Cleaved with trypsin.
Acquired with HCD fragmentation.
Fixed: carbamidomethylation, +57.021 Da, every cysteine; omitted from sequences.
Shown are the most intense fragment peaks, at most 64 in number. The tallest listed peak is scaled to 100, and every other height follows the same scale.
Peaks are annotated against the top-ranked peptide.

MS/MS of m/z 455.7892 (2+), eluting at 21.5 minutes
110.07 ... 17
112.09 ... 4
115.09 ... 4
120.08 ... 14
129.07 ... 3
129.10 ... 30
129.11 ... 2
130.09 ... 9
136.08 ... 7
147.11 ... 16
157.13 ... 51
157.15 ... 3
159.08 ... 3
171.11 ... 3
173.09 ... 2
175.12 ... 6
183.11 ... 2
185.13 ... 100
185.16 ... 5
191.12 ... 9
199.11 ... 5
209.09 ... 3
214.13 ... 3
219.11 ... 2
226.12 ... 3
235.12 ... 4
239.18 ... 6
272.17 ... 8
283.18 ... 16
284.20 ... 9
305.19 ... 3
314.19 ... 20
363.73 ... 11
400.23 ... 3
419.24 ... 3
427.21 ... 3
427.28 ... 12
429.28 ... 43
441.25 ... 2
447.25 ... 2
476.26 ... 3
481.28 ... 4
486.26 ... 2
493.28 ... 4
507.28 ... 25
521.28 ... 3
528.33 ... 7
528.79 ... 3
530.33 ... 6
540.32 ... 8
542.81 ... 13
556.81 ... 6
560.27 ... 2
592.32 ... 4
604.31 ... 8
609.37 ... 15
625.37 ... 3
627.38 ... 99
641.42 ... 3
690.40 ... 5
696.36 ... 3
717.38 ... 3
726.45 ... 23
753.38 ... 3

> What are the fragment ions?
ion	m/z
y1-H2O	129.10
y1-NH3	130.09
y1	147.11
a2	157.13
int. PT-CO	171.11
b2	185.13
int. PT	199.11
int. PGK	283.18
b3	284.20
y6-H2O(2+)	305.19
y6(2+)	314.19
y7(2+)	363.73
y4	429.28
int. PTPGK	481.28
y5	530.33
y6-H2O	609.37
y6	627.38
y7	726.45

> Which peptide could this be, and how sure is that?
ALVPTPGKK (99%)